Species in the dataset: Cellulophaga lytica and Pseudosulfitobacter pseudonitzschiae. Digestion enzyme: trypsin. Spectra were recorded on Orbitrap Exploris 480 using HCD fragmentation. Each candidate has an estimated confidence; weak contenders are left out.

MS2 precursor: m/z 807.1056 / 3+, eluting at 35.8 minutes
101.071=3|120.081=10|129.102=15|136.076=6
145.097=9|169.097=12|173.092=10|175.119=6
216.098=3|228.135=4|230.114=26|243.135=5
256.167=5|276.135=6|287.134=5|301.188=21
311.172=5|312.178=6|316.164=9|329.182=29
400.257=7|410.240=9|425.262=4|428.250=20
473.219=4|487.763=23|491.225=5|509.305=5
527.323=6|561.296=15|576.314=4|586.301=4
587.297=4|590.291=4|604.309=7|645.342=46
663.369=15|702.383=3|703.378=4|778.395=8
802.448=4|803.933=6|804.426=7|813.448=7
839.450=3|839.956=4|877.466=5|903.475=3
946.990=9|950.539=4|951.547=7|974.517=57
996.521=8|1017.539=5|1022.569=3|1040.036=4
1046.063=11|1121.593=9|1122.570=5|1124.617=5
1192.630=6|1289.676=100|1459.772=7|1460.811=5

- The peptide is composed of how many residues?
  Residues: 23.

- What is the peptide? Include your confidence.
  TAGVVVSQAFGIPAFPVDTHIHR (high, 99%)

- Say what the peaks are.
  175.119 y1 +R, 312.178 y2 +H, 425.262 y3 +I, 663.369 y5 +TH, 778.395 y6 +D, 877.466 y7 +V, 974.517 y8 +P, 487.763 y8^2, 1121.593 y9 +F, 561.296 y9^2, 1192.630 y10 +A, 1289.676 y11 +P, 645.342 y11^2, 1459.772 y13 +GI, 803.933 y14^2 +F, 839.450 y15^2 +A, 903.475 y16^2 +Q, 946.990 y17^2 +S, 996.521 y18^2 +V, 1046.063 y19^2 +V, 173.092 b2 +TA, 230.114 b3 +G, 329.182 b4 +V, 428.250 b5 +V, 527.323 b6 +V, 813.448 b9 +SQA, 1017.539 b11 +FG, 311.172 b4-H2O, 410.240 b5-H2O, 509.305 b6-H2O, 145.097 a2, 301.188 a4, 400.257 a5, 169.097 int. PA, 216.098 int. SQ, 228.135 int. AGV, 256.167 int. GVV, 276.135 int. AFG, 287.134 int. SQA, 316.164 int. PAF, 101.071 Imm-Q, 120.081 Imm-F, 839.956 y15^2 13C